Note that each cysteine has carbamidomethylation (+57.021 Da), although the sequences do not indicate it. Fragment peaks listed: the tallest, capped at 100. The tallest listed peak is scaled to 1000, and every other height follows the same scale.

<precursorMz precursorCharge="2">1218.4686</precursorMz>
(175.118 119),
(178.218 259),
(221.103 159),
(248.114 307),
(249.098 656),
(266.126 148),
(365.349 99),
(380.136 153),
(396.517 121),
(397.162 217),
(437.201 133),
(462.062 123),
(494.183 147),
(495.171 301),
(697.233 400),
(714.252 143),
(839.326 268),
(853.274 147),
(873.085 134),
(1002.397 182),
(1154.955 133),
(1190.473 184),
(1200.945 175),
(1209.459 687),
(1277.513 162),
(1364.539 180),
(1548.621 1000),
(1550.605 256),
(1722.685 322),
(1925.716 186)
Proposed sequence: QHMDSDSSPSSSSTYCNQMMR [0.99]
Explained intensity: 76%
Cleavages seen: 11 of 20
Organism: Homo sapiens
Precursor neutral mass: 2434.923 Da
Fragment annotation: 175.118 [y1] | 248.114 [b2-18] | 249.098 [b2-17] | 266.126 [b2] | 380.136 [b3-17] | 397.162 [b3] | 437.201 [y3] | 494.183 [b4-18] | 495.171 [b4-17] | 697.233 [b6-17] | 714.252 [b6] | 839.326 [y6] | 1002.397 [y7] | 1190.473 [y9] | 1209.459 [precursor-18^2] | 1277.513 [y10] | 1364.539 [y11] | 1548.621 [y13] | 1722.685 [y15]

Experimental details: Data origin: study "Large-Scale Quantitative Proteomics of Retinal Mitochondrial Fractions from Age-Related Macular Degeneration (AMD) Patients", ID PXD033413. The biological material was derived from Homo sapiens. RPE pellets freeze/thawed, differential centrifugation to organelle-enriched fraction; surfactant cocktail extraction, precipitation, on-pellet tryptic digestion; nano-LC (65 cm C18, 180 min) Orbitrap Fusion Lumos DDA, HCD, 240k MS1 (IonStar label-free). Proteins were digested with trypsin. Source instrument: Orbitrap Fusion Lumos.